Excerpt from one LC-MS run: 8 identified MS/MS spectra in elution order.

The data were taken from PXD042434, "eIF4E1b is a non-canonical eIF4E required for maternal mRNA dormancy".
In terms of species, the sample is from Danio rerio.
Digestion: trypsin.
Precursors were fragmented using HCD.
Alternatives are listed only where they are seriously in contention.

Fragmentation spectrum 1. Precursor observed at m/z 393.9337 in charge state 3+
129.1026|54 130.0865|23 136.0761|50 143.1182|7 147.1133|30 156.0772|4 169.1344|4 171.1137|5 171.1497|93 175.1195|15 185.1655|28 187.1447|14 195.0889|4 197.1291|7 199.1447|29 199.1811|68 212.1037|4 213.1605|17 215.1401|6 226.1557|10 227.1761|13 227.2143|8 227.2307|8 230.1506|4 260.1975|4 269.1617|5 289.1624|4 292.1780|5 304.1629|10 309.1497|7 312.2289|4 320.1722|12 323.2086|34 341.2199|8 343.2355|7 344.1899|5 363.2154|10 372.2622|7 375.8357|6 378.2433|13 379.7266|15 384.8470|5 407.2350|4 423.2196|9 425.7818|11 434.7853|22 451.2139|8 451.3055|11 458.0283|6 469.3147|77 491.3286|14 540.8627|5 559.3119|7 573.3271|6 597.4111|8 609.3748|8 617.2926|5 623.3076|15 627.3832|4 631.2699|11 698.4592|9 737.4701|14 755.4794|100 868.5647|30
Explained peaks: y1+ +K at 147.1133, y3+ +PK at 372.2622, y4+ +P at 469.3147, y5+ +K at 597.4111, y6+ +T at 698.4592, y7+ +G at 755.4794, y7++ at 378.2433, y8+ +I at 868.5647, y8++ at 434.7853, y9++ +L at 491.3286, y10++ +V at 540.8627, b2+ +VV at 199.1447, b3+ +L at 312.2289, y1-H2O+ at 129.1026, y1-NH3+ at 130.0865, y4-H2O+ at 451.3055, y6-NH3++ at 341.2199, y7-H2O+ at 737.4701, y8-H2O++ at 425.7818, a2+ at 171.1497, IG-CO internal at 143.1182, IG internal at 171.1137, VL-CO internal at 185.1655, LI-CO internal at 199.1811, VL internal at 213.1605, KP internal at 226.1557, LI internal at 227.1761, TK internal at 230.1506, KPP internal at 323.2086
Best hit: VVLIGTKPPKK, 99%
Share of listed intensity explained: 71% | Bond coverage: 9 of 10 | Observed mass: 1178.779 Da

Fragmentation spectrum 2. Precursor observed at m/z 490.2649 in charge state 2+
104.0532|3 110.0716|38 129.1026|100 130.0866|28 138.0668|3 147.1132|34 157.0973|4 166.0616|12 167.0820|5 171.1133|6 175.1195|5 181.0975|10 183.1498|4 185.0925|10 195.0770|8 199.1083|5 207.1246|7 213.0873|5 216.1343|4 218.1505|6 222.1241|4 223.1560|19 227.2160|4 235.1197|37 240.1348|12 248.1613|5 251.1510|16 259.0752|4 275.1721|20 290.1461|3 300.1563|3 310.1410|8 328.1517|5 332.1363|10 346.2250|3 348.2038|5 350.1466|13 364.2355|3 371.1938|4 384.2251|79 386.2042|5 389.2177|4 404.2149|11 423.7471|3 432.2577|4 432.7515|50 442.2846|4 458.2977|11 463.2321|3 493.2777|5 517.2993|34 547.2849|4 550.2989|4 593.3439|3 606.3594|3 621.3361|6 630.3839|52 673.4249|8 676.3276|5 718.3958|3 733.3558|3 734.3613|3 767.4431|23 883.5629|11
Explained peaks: y1+ +K at 147.1132, y2+ +A at 218.1505, y3+ +G at 275.1721, y4+ +E at 404.2149, y5+ +I at 517.2993, y6+ +I at 630.3839, y7+ +H at 767.4431, y7++ at 384.2251, y8++ +P at 432.7515, b2+ +DP at 213.0873, b3+ +H at 350.1466, b4+ +I at 463.2321, y1-H2O+ at 129.1026, y1-NH3+ at 130.0866, y4-H2O+ at 386.2042, y8-H2O++ at 423.7471, b2-H2O+ at 195.0770, b3-H2O+ at 332.1363, a2+ at 185.0925, PH-CO internal at 207.1246, HI-CO internal at 223.1560, PH internal at 235.1197, HI internal at 251.1510, IEG internal at 300.1563, PHI internal at 348.2038, HII internal at 364.2355, IEGA internal at 371.1938, HIIE internal at 493.2777, immonium H at 110.0716
Best hit: DPHIIEGAK, 99%
Share of listed intensity explained: 77% | Bond coverage: 8 of 8 | Observed mass: 978.515 Da

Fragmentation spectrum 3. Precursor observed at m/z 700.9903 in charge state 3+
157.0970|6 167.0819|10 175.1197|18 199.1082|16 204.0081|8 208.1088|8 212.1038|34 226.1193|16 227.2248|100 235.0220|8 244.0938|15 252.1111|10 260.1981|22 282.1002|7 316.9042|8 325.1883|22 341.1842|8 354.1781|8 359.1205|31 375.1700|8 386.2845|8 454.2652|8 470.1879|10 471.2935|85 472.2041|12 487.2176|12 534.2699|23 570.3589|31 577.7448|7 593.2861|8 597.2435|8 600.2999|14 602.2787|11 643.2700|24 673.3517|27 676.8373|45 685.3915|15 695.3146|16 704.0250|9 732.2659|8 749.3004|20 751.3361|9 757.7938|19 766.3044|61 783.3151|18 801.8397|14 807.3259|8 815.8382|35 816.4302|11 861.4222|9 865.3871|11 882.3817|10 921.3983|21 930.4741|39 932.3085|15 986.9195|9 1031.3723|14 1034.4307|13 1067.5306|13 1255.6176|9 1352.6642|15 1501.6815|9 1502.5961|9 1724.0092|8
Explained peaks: y2+ +IK at 260.1981, y4+ +PN at 471.2935, y5+ +V at 570.3589, y6+ +D at 685.3915, y7+ +M at 816.4302, y8+ +N at 930.4741, y9+ +H at 1067.5306, y9++ at 534.2699, y11+ +ST at 1255.6176, y12+ +P at 1352.6642, y12++ at 676.8373, y13++ +C[+45.9877] at 751.3361, y15++ +DI at 865.3871, b4+ at 487.2176, b5+ +I at 600.2999, b6+ +C[+45.9877] at 749.3004, b9+ +PST at 1034.4307, b11++ +HN at 643.2700, b13++ +MD at 766.3044, b14++ +V at 815.8382, y4-NH3+ at 454.2652, b2-NH3+ at 226.1193, b3-H2O+ at 354.1781, b4-NH3+ at 470.1879, b6-NH3+ at 732.2659, b13-NH3++ at 757.7938, b14-NH3++ at 807.3259, precursor-NH3+++ at 695.3146, PN internal at 212.1038, NE internal at 244.0938, HN internal at 252.1111, PNI internal at 325.1883, NED internal at 359.1205, NEDI internal at 472.2041
Best hit: KNEDIC[+45.9877]PSTHNMDVPNIK, 90%
Observed mass: 2099.949 Da

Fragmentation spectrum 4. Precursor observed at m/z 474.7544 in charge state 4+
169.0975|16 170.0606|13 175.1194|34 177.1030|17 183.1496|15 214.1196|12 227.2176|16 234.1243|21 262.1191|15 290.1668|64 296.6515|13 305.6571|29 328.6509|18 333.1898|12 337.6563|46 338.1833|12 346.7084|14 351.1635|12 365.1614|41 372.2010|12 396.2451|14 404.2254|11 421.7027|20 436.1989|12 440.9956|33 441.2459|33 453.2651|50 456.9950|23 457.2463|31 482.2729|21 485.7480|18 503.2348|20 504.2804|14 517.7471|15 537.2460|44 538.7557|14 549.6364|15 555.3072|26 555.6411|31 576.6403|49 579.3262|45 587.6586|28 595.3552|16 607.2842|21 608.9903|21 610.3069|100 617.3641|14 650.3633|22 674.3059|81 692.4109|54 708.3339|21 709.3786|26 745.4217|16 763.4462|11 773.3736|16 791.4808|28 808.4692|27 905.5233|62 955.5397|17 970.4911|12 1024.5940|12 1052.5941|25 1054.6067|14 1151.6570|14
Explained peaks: y1+ +R at 175.1194, y3+ +NM(ox) at 436.1989, y4+ +T at 537.2460, y5+ +H at 674.3059, y5++ at 337.6563, y6+ +V at 773.3736, y8++ +NF at 517.7471, y14+++ at 576.6403, y15+++ +P at 608.9903, y15++++ at 456.9950, b2+ +AP at 169.0975, b6+ at 650.3633, b7+ +I at 763.4462, y3-CH4SO+ at 372.2010, y5-CH4SO+ at 610.3069, y5-CH4SO++ at 305.6571, y5-H2O++ at 328.6509, y6-CH4SO+ at 709.3786, y8-CH4SO+ at 970.4911, y8-CH4SO++ at 485.7480, VHT internal at 338.1833, IRPD internal at 482.2729, PIRPD internal at 579.3262, PIRPDI internal at 692.4109, y15++++ isotope at 457.2463
Best hit: APIRPDIVNFVHTNM(ox)R, 99%
Share of listed intensity explained: 47% | Bond coverage: 10 of 15 | Observed mass: 1894.988 Da

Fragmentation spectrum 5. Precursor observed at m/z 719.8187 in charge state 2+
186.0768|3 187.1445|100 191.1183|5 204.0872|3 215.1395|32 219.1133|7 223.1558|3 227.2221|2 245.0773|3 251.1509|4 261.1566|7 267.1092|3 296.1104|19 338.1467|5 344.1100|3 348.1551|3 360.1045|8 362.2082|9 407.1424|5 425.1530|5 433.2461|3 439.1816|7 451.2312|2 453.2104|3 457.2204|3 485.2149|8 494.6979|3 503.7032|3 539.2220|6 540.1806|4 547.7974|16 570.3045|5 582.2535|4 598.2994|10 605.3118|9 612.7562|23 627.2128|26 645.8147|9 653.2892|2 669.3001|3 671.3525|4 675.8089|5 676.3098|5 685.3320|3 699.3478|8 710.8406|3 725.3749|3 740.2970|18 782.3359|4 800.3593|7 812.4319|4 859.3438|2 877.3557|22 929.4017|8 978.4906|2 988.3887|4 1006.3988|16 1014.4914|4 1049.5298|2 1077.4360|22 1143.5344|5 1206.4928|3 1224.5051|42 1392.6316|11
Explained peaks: y2+ +C[+45.9877]K at 296.1104, y3+ +E at 425.1530, y4+ +D at 540.1806, y5+ +S at 627.2128, y6+ +I at 740.2970, y7+ +H at 877.3557, y7++ at 439.1816, y8+ +E at 1006.3988, y8++ at 503.7032, y9+ +A at 1077.4360, y9++ at 539.2220, y10+ +F at 1224.5051, y10++ at 612.7562, y11++ +I at 669.3001, b2+ +TI at 215.1395, b3+ +F at 362.2082, b4+ +A at 433.2461, b6+ +EH at 699.3478, b7+ +I at 812.4319, b9+ +SD at 1014.4914, b10+ +E at 1143.5344, y3-H2O+ at 407.1424, y7-H2O+ at 859.3438, y8-H2O+ at 988.3887, y8-H2O++ at 494.6979, y10-H2O+ at 1206.4928, a2+ at 187.1445, a6+ at 671.3525, FA-CO internal at 191.1183, FA internal at 219.1133, HI-CO internal at 223.1558, DE internal at 245.0773, HI internal at 251.1509, EH internal at 267.1092, AEH internal at 338.1467, FAE internal at 348.1551, AEHI internal at 451.2312, HISD internal at 453.2104, FAEH internal at 485.2149
Best hit: TIFAEHISDEC[+45.9877]K, 90%
Observed mass: 1437.623 Da

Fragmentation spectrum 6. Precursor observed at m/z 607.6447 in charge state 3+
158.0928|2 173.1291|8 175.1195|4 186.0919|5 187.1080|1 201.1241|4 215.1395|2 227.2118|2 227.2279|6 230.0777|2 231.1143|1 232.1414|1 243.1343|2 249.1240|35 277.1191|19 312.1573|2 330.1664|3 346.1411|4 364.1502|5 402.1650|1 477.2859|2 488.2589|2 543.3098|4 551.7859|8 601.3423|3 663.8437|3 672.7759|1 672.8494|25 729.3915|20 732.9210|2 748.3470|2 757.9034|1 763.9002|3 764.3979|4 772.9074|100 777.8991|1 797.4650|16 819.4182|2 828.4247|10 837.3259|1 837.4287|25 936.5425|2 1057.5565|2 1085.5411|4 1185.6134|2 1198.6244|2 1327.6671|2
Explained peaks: y1+ +R at 175.1195, y2+ +G at 232.1414, y4+ +QQ at 488.2589, y5+ +L at 601.3423, y7+ +PV at 797.4650, y8++ +R at 477.2859, y9++ +C[+45.9877] at 551.7859, y11++ +EL at 672.8494, y12++ +L at 729.3915, y13++ +S at 772.9074, y14++ +E at 837.4287, b2+ +FE at 277.1191, b3+ +S at 364.1502, y1-NH3+ at 158.0928, y8-NH3+ at 936.5425, y9-NH3+ at 1085.5411, y10-NH3+ at 1198.6244, y11-NH3+ at 1327.6671, y11-H2O++ at 663.8437, y13-H2O++ at 763.9002, y13-NH3++ at 764.3979, y14-H2O++ at 828.4247, b3-H2O+ at 346.1411, a2+ at 249.1240, SL-CO internal at 173.1291, SL internal at 201.1241, LE-CO internal at 215.1395, LE internal at 243.1343, ESL-H2O internal at 312.1573, ESL internal at 330.1664
Best hit: FESLELC[+45.9877]RPVLQQGR, 90%
Observed mass: 1819.912 Da

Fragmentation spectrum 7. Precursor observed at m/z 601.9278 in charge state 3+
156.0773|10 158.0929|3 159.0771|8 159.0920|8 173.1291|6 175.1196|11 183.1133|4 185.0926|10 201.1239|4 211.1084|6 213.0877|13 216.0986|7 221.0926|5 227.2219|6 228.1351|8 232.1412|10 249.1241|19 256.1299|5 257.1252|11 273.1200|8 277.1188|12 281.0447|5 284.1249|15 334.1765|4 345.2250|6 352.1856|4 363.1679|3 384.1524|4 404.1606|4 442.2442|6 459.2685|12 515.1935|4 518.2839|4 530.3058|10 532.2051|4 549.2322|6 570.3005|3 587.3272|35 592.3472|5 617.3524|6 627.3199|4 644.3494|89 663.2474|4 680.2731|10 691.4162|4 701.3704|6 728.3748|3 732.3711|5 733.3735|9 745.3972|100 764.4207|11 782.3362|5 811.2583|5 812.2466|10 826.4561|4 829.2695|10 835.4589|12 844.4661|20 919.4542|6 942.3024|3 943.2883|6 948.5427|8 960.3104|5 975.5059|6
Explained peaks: y1+ +R at 175.1196, y2+ +G at 232.1412, y3+ +L at 345.2250, y4+ +N at 459.2685, y5+ +A at 530.3058, y6+ +G at 587.3272, y7+ +G at 644.3494, y8+ +T at 745.3972, y9+ +V at 844.4661, y10+ +M at 975.5059, b2+ +FE at 277.1188, b5+ +TGN at 549.2322, b6+ +M at 680.2731, b7+ +C[+45.9877] at 829.2695, b8+ +M at 960.3104, y1-NH3+ at 158.0929, y4-NH3+ at 442.2442, y6-NH3+ at 570.3005, y7-NH3+ at 627.3199, y8-NH3+ at 728.3748, y9-H2O+ at 826.4561, b5-NH3+ at 532.2051, b6-NH3+ at 663.2474, b7-H2O+ at 811.2583, b7-NH3+ at 812.2466, b8-H2O+ at 942.3024, b8-NH3+ at 943.2883, a2+ at 249.1241, TG internal at 159.0771, VT-CO internal at 173.1291, VT-H2O internal at 183.1133, VT internal at 201.1239, TGG internal at 216.0986, NL internal at 228.1351, TGN internal at 273.1200, MC[+45.9877] internal at 281.0447, TGNM internal at 404.1606
Best hit: FETGNMC[+45.9877]MVTGGANLGR, 90%
Observed mass: 1802.762 Da

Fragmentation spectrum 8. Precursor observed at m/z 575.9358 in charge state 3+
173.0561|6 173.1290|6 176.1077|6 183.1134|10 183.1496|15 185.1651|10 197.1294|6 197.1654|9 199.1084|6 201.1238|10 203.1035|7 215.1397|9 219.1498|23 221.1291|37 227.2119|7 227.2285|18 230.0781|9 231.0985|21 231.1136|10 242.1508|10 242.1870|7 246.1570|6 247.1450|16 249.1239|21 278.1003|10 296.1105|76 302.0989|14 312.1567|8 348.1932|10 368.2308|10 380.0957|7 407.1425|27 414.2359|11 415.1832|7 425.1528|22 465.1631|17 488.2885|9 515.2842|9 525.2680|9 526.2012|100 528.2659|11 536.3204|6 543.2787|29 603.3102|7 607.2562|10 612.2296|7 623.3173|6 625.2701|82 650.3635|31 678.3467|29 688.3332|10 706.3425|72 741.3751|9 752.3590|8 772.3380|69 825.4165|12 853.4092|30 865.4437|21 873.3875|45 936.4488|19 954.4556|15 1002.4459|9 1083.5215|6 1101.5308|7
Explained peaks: y2+ +C[+45.9877]K at 296.1105, y3+ +E at 425.1528, y4+ +T at 526.2012, y5+ +V at 625.2701, y6+ +F at 772.3380, y7+ +T at 873.3875, b2+ +KI at 242.1870, b4+ +GD at 414.2359, b5+ +E at 543.2787, b6+ +Y at 706.3425, b7+ +F at 853.4092, b8+ +T at 954.4556, b9+ +F at 1101.5308, y2-H2O+ at 278.1003, y3-H2O+ at 407.1425, y5-H2O+ at 607.2562, y8-H2O+ at 1002.4459, b4-NH3++ at 199.1084, b5-H2O+ at 525.2680, b6-H2O+ at 688.3332, b8-H2O+ at 936.4488, b9-H2O+ at 1083.5215, a5+ at 515.2842, a6+ at 678.3467, a7+ at 825.4165, GD internal at 173.0561, VT-CO internal at 173.1290, VT-H2O internal at 183.1134, VT internal at 201.1238, TE-CO internal at 203.1035, FV-CO internal at 219.1498, FT-CO internal at 221.1291, TE internal at 231.0985, FT-H2O internal at 231.1136, FV internal at 247.1450, FT internal at 249.1239, GDE internal at 302.0989, TFV internal at 348.1932, TEC[+45.9877] internal at 380.0957, IGDE internal at 415.1832, GDEY internal at 465.1631
Best hit: KIGDEYFTFVTEC[+45.9877]K, 90%
Observed mass: 1724.786 Da